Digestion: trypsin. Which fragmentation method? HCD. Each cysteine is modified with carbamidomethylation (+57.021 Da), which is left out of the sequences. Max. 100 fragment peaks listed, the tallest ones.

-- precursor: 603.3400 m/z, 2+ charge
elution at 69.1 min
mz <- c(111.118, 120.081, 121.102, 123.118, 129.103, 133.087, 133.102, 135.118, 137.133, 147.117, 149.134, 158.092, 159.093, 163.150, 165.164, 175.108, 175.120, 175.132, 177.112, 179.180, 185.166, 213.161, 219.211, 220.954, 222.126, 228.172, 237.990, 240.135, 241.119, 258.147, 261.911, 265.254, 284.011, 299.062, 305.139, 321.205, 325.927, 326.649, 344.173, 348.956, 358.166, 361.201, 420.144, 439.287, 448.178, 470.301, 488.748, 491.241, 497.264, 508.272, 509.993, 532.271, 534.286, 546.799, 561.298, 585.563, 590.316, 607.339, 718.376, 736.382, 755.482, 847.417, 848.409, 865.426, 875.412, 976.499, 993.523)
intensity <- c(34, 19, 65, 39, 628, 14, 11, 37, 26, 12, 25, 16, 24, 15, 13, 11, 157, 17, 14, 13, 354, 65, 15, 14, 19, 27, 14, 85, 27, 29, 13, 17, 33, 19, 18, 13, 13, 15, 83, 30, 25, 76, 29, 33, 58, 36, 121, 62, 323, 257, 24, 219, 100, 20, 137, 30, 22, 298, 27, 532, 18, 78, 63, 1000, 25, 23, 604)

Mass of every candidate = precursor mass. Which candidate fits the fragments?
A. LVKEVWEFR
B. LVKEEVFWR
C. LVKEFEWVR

B = LVKEEVFWR. Matches among the b and y ions: 8 for A, 11 for B and 8 for C.

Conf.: secure
Annotation: y1 at 175.12 | y2 at 361.20 | y3 at 508.27 | y4 at 607.34 | y5 at 736.38 | y6 at 865.43 | y7 at 993.52 | y7^2 at 497.26 | y8^2 at 546.80 | b2 at 213.16 | b4 at 470.30 | y1-NH3 at 158.09 | y2-NH3 at 344.17 | y3-NH3 at 491.24 | y4-NH3 at 590.32 | y5-H2O at 718.38 | y6-H2O at 847.42 | y7-NH3 at 976.50 | y7-NH3^2 at 488.75 | a2 at 185.17 | VK internal at 228.17 | KE-H2O internal at 240.14 | KE internal at 258.15 | EEV internal at 358.17 | F immonium at 120.08 | W immonium at 159.09